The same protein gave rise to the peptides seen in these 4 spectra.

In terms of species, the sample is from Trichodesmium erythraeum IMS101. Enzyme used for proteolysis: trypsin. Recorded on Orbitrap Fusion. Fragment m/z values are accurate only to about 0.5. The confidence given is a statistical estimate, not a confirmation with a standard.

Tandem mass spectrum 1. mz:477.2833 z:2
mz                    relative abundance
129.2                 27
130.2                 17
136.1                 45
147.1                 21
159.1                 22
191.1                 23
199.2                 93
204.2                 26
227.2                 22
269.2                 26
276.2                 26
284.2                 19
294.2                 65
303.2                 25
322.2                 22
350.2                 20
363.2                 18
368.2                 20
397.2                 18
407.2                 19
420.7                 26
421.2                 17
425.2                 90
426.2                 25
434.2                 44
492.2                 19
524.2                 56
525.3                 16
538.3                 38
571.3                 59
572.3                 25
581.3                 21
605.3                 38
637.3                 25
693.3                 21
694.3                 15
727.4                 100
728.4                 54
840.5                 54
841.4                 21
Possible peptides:
1. ILGVHMVGK: very strong, 99%
Assigned peaks: 147.1 y1 | 199.2 a2 | 204.2 y2 | 227.2 b2 | 284.2 b3 | 303.2 y3 | 420.7 y8 2+ | 434.2 y4 | 571.3 y5 | 572.3 y5 iso1 | 727.4 y7 | 728.4 y7 iso1 | 840.5 y8 | 841.4 y8 iso1

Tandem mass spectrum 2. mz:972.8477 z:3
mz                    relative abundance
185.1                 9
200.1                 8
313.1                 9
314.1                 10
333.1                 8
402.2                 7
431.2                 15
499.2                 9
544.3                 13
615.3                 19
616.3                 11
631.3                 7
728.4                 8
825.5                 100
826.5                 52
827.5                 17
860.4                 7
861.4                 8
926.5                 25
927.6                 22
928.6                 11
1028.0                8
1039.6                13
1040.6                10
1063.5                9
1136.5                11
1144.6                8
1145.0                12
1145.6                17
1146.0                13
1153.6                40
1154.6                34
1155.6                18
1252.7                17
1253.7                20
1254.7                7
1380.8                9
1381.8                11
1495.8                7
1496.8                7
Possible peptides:
1. TTQANIYAIGDC[Carbamidomethyl]IDKVNLTPIAIAQGR: very strong, 99%
Assigned peaks: 185.1 b2-H2O | 313.1 b3-H2O | 314.1 b3-NH3 | 402.2 b4 | 431.2 y4 | 499.2 b5-NH3 | 544.3 y5 | 615.3 y6 | 728.4 y7 | 825.5 y8 | 826.5 y8 iso1 | 926.5 y9 | 1028.0 y19 2+ | 1039.6 y10 | 1040.6 y10 iso1 | 1063.5 y20 2+ | 1145.0 y21 2+ | 1153.6 y11 | 1154.6 y11 iso1 | 1252.7 y12 | 1380.8 y13 | 1495.8 y14 | 1496.8 y14 iso1

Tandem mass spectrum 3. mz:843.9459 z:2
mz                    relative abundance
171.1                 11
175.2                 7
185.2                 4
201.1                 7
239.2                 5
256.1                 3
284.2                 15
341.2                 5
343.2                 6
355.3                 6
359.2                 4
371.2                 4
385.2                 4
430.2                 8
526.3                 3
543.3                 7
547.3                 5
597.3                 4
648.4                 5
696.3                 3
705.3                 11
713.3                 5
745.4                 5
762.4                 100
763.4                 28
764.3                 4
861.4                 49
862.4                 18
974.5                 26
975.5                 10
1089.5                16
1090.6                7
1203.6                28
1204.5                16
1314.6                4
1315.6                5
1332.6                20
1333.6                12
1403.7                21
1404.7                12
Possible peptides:
1. VAIAENDLVGGTC[Carbamidomethyl]VIR: very strong, 99%
Assigned peaks: 171.1 b2 | 175.2 y1 | 256.1 a3 | 284.2 b3 | 355.3 b4 | 547.3 y4 | 648.4 y5 | 696.3 b7-NH3 | 705.3 y6 | 713.3 b7 | 745.4 y7-NH3 | 762.4 y7 | 763.4 y7 iso1 | 861.4 y8 | 862.4 y8 iso1 | 974.5 y9 | 975.5 y9 iso1 | 1089.5 y10 | 1090.6 y10 iso1 | 1203.6 y11 | 1204.5 y11 iso1 | 1314.6 y12-H2O | 1315.6 y12-NH3 | 1332.6 y12 | 1333.6 y12 iso1 | 1403.7 y13 | 1404.7 y13 iso1

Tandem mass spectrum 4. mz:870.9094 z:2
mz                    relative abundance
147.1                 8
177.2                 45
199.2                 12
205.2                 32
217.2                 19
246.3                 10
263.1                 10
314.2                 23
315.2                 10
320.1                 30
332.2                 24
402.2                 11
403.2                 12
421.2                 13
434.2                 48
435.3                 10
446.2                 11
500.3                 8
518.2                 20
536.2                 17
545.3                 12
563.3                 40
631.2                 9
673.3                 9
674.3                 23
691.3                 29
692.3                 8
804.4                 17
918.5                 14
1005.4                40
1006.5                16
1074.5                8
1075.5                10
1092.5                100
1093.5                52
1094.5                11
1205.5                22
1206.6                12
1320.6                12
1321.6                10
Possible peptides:
1. GFDTDISSNIQEGMVK: very strong, 99%
Assigned peaks: 147.1 y1 | 177.2 a2 | 205.2 b2 | 246.3 y2 | 320.1 b3 | 403.2 b4-H2O | 421.2 b4 | 434.2 y4 | 435.3 y4 iso1 | 518.2 b5-H2O | 536.2 b5 | 545.3 y5-H2O | 563.3 y5 | 631.2 b6-H2O | 673.3 y6-H2O | 674.3 y6-NH3 | 691.3 y6 | 692.3 y6 iso1 | 804.4 y7 | 918.5 y8 | 1005.4 y9 | 1006.5 y9 iso1 | 1074.5 y10-H2O | 1075.5 y10-NH3 | 1092.5 y10 | 1093.5 y10 iso1 | 1205.5 y11 | 1206.6 y11 iso1 | 1320.6 y12 | 1321.6 y12 iso1

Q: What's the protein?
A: Glutathione reductase (Tery_4747, Q10VM1).

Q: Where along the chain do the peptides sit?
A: VAIAENDLVGGTCVIR (30-45), GFDTDISSNIQEGMVK (204-219), TTQANIYAIGDCIDKVNLTPIAIAQGR (292-318), ILGVHMVGK (399-407).

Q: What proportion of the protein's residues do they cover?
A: They cover 15% of the protein, 68 of its 447 residues.